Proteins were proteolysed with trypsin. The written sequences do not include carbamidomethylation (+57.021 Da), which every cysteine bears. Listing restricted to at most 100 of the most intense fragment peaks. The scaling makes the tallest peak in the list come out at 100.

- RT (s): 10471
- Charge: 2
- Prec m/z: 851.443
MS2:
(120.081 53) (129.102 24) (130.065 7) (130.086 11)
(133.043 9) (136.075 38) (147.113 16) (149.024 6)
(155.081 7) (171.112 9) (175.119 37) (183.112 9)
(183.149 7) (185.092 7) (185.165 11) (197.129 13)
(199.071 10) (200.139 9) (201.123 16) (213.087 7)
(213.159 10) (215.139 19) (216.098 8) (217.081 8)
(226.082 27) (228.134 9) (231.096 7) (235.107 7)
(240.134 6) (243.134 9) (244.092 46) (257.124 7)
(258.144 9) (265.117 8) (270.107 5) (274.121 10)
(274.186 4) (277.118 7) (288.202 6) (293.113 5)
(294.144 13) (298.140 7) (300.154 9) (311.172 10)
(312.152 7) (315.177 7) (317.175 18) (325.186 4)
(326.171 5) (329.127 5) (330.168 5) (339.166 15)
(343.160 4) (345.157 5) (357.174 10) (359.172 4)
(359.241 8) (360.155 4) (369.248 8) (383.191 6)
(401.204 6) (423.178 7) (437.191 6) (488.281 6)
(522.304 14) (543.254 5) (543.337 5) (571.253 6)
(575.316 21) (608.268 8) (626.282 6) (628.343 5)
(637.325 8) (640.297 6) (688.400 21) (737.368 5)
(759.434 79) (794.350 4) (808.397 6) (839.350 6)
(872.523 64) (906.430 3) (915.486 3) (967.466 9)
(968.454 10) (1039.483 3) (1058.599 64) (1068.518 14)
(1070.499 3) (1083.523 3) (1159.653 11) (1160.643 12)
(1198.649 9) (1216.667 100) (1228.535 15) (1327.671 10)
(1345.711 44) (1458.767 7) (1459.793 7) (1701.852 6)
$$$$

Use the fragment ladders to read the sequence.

Charge 2+ and m/z 851.443 put the neutral mass of the precursor at 1700.871 Da.

Starting from water plus a proton (19.018), the y series reads from the C-terminus:
y1 175.119: +156.101 = R
y3 359.241: +184.122 = a gap that could be A + L/I
y4 488.281: +129.040 = E
y5 575.316: +87.035 = S
y6 688.400: +113.084 = L/I
y7 759.434: +71.034 = A
y8 872.523: +113.089 = L/I
y9 1058.599: +186.076 = W
y10 1159.653: +101.054 = T
y11 1216.667: +57.014 = G
y12 1345.711: +129.044 = E
From: last y ion; to: whole peptide (MH+); difference: 356.17 = residues not identified by this step

b ladder (N-terminus first), start = proton (1.007):
b2 244.092: +243.085 = a gap that could be D + Q, or E + N, or G + W
b3 357.174: +113.082 = L/I

These steps get as far as (243.085 Da)LEGTWLALSE(184.122 Da)R, leaving the gaps open. Each L may be isoleucine.

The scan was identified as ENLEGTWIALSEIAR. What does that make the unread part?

243.085 Da is EN, whose residues add up to 243.086.
184.122 Da is IA, whose residues add up to 184.121.
The peptide's calculated mass is 1700.873 Da.

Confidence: 99%
Ion assignments:
- y1, 175.12
- y3, 359.24
- y4, 488.28
- y5, 575.32
- y6, 688.40
- y7, 759.43
- y8, 872.52
- y9, 1058.60
- y10, 1159.65
- y11, 1216.67
- y12, 1345.71
- b2, 244.09
- b3, 357.17
- y11-H2O, 1198.65
- b2-H2O, 226.08
- b3-H2O, 339.17
- b6-H2O, 626.28
- a2, 216.10
- internal LS-H2O, 183.11
- internal SE-H2O, 199.07
- internal NL-CO, 200.14
- internal LS, 201.12
- internal LE-CO, 215.14
- internal SE, 217.08
- internal NL, 228.13
- internal LE, 243.13
- internal LEG, 300.15
- internal LSE, 330.17
- internal GTW, 345.16
- internal LEGT, 401.20